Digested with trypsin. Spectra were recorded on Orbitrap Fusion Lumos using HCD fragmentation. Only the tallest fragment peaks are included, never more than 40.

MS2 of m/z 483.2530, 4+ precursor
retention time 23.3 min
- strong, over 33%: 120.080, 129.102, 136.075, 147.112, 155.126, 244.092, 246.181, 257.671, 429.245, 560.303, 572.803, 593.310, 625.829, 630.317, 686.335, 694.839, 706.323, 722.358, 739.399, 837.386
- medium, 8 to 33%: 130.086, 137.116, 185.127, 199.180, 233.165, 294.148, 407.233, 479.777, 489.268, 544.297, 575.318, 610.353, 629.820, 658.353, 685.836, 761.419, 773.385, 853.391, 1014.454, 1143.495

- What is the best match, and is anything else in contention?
  AKQTLEN[+0.9840]ERGELANEVK (0.98)

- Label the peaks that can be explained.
  y1-H2O (129.102), y1-NH3 (130.086), y1 (147.112), y2 (246.181), b4 (429.245), y4 (489.268), y5 (560.303), y10++ (572.803), y11++ (630.317), b12++ (685.836), y12-NH3++ (686.335), y12++ (694.839)